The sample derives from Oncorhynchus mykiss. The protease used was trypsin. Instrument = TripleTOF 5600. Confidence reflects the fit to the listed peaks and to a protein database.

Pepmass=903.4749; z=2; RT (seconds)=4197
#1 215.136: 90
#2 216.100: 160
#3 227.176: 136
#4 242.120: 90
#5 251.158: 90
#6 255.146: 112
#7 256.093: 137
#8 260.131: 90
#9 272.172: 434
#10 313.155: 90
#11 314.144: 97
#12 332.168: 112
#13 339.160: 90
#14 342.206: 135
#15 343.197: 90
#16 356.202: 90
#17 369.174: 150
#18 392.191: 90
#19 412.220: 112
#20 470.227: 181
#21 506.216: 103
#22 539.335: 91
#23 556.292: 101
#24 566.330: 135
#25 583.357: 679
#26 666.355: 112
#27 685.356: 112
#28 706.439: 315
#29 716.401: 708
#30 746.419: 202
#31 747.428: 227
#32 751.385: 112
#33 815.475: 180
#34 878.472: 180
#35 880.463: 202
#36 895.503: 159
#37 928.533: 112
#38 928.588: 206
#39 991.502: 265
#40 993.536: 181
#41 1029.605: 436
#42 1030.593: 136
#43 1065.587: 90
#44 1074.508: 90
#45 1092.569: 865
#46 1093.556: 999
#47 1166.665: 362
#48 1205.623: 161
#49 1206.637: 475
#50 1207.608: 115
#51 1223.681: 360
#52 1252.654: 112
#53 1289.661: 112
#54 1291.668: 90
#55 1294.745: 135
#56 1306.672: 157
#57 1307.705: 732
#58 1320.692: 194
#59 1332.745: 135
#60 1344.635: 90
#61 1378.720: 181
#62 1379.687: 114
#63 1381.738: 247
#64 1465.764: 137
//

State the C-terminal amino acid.
Arginine (R).

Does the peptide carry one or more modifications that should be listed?
No, none.

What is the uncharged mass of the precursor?
Applying (m/z − 1.00728) × 2 yields 1804.935 Da.

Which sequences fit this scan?
#1 LLDSATLTNMYPLTPR	near certain

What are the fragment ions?
227.18 = b2, 255.15 = y2-NH3, 272.17 = y2, 342.21 = b3, 566.33 = y5-NH3, 583.36 = y5, 746.42 = y6, 991.50 = y8, 1092.57 = y9, 1205.62 = y10, 1289.66 = y11-NH3, 1306.67 = y11